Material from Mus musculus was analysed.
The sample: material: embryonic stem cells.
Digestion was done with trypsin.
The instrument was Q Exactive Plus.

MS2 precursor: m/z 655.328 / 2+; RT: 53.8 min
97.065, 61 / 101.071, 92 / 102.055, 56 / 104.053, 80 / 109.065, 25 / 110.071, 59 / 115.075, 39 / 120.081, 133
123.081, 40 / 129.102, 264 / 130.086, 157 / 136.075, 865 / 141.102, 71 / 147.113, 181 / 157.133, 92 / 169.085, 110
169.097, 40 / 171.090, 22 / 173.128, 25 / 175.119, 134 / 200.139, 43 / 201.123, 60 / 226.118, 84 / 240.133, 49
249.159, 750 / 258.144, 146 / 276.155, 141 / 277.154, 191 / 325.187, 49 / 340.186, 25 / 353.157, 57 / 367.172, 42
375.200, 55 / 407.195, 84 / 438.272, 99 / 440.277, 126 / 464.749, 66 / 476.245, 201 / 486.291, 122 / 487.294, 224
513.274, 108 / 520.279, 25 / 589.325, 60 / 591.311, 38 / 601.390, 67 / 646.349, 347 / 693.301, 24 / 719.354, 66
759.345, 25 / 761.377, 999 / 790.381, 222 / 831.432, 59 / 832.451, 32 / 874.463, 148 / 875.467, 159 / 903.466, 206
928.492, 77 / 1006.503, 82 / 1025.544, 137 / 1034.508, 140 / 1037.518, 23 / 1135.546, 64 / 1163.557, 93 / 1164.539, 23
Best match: YRDNVAALMEK, probable, 90%
Modified residues: none
Elemental formula: C56H92N16O18S
Calculated mass: 1308.6496 Da
Bond coverage: 6 of 10
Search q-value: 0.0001
Source protein: Serine/threonine-protein kinase VRK1 (Vrk1, Q80X41)
Location: 278-288
Measured neutral mass: 1308.641 Da
Order not shown by the fragments: Y1-D3, N4-A6
Fragment annotation:
136.075: Imm-Y
129.102: y1-H2O
790.381: b7
903.466: b8
147.113: y1
875.467: y8
130.086: y1-NH3
258.144: y2-H2O
276.155: y2
1034.508: b9
1163.557: b10
407.195: y3
104.053: Imm-M
719.354: b6
102.055: Imm-E
591.311: y5
520.279: y4